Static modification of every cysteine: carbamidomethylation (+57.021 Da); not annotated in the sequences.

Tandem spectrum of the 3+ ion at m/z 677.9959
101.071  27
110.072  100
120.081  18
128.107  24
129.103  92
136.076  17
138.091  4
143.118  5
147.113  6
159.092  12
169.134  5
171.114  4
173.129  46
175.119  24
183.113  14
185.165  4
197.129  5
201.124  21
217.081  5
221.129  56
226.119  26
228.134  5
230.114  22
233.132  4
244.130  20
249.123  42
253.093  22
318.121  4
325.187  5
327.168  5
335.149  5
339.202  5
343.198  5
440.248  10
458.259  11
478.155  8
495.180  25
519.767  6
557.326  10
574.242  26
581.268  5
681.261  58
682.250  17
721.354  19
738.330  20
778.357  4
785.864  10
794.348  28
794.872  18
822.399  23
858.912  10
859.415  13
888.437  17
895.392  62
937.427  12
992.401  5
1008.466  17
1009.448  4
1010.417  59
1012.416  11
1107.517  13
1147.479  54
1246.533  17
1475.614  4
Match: VTDKLTQVHDTIWCCR (firm, 99%)
Modifications: only the fixed ones; Elemental formula: C86H138N26O27S2; Monoisotopic mass: 2030.9666 Da; Bonds covered: 13 of 15; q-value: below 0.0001; Source protein: Proteasome subunit beta (pcb-1, Q7S0Q9); Position in protein: 59-74; Neutral mass: 2030.966 Da; Order not shown by the fragments: V1-T2, T6-Q7
Interpreted peaks: 175.119 [y(1)] | 335.149 [y(2)] | 495.180 [y(3)] | 681.261 [y(4)] | 794.348 [y(5)] | 895.392 [y(6)] | 1010.417 [y(7)] | 1147.479 [y(8)] | 574.242 [y(8)++] | 1246.533 [y(9)] | 738.330 [y(11)++] | 794.872 [y(12)++] | 858.912 [y(13)++] | 201.124 [b(2)] | 557.326 [b(5)] | 318.121 [y(2)-NH3] | 478.155 [y(3)-NH3] | 992.401 [y(7)-H2O] | 785.864 [y(12)-H2O++] | 183.113 [b(2)-H2O] | 173.129 [a(2)] | 217.081 [int TD] | 228.134 [int QV] | 230.114 [int TQ] | 244.130 [int DK] | 253.093 [int HD] | 325.187 [int LTQ-H2O] | 343.198 [int LTQ] | 458.259 [int TDKL] | 101.071 [immonium Q] | 110.072 [immonium H] | 159.092 [immonium W] | 859.415 [y(13)++ isotope]

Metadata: Origin (species): Neurospora crassa. Conditions of this sample: strain: FGSC 2489; genotype: wild type; medium: Vogel's salts, pre-grown on 2% sucrose; treatment: D-galacturonic acid + L-rhamnose; dose: 1 mM each; time: 2 minute. The peptides come from proteins digested with trypsin. Spectrometer: Q Exactive.